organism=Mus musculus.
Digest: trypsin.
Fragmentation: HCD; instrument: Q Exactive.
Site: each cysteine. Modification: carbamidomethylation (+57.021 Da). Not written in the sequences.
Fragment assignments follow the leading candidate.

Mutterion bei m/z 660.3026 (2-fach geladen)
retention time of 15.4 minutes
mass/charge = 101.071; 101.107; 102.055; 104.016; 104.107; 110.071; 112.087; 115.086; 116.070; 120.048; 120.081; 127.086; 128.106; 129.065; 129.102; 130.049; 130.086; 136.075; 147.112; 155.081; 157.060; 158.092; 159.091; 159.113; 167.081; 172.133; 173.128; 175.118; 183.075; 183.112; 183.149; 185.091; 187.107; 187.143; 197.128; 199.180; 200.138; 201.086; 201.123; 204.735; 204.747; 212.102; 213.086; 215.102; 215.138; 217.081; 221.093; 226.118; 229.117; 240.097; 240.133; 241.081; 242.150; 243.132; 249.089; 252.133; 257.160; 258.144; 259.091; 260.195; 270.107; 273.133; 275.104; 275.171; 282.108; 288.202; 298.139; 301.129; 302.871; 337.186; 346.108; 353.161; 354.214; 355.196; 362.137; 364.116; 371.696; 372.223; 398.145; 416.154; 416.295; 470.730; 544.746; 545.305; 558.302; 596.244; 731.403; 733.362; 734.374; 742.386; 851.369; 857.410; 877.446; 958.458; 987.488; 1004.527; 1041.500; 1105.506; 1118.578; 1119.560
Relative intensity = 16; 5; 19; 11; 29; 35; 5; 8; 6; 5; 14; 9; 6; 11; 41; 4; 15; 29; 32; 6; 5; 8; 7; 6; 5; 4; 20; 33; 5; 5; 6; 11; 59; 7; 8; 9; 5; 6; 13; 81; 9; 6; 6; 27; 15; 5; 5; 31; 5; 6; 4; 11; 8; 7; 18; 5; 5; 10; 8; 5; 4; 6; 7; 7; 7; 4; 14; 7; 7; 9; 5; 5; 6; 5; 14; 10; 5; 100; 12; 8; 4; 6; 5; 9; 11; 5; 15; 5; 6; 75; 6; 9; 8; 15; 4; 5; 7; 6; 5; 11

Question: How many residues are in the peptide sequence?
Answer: A total of 11 residues.

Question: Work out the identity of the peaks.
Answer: 147.11 -> y1+ +K, 275.17 -> y2+ +Q, 372.22 -> y3+ +P, 558.30 -> y4+ +W, 742.39 -> y6+ +PS, 371.70 -> y6++, 857.41 -> y7+ +D, 958.46 -> y8+ +T, 215.10 -> b2+ +DV, 362.14 -> b3+ +M[+15.9949], 129.10 -> y1-H2O+, 130.09 -> y1-NH3+, 257.16 -> y2-H2O+, 258.14 -> y2-NH3+, 354.21 -> y3-H2O+, 355.20 -> y3-NH3+, 470.73 -> y8-H2O++, 1041.50 -> y9-CH4SO+, 298.14 -> b3-CH4SO+, 187.11 -> a2+, 346.11 -> int(M[+15.9949]TD-H2O), 364.12 -> int(M[+15.9949]TD), 101.07 -> immonium Q, 101.11 -> immonium K, 159.09 -> immonium W

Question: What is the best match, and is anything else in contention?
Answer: {"DVM[+15.9949]TDPSWPQK": "99%"}